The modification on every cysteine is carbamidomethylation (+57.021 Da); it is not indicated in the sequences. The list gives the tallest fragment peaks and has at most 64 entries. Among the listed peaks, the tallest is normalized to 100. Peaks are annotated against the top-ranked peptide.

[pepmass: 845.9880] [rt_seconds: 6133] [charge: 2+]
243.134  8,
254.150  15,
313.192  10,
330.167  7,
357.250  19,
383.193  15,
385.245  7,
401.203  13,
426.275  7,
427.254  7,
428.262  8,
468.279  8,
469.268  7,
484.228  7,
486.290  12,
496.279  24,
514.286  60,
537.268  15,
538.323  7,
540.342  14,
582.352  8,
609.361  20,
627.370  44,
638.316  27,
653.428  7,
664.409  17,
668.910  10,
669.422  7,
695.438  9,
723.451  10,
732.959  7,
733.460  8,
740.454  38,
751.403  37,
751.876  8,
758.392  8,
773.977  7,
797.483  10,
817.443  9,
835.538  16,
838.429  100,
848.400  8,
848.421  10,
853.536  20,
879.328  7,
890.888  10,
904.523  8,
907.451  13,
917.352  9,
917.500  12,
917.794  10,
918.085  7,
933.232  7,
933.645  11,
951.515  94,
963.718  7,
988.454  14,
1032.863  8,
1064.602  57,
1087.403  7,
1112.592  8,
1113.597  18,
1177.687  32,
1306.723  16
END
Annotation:
y4: 537.268
y5 +T: 638.316
y6 +I: 751.403
y7 +S: 838.429
y8 +L: 951.515
y9 +L: 1064.602
y10 +L: 1177.687
y11 +E: 1306.723
b4: 385.245
b5 +E: 514.286
b6 +L: 627.370
b7 +L: 740.454
b8 +L: 853.536
b3-H2O: 254.150
b5-H2O: 496.279
b6-H2O: 609.361
b8-H2O: 835.538
a4: 357.250
a5: 486.290
int. LE: 243.134
int. SALE: 401.203
int. ALEL: 427.254
ID: LSALELLLSITNEFK
Reliability: high, 99%
Calculated monoisotopic mass: 1689.9553 Da | Intensity explained: 63% | Neutral mass: 1689.961 Da | Order not shown by the fragments: L1-L4, N12-K15

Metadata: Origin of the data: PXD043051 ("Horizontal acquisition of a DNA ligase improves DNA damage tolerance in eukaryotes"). Source species: Adineta vaga. Sample conditions: material: whole animal soluble protein extract. The enzyme used for digestion was trypsin. Which instrument? timsTOF Pro.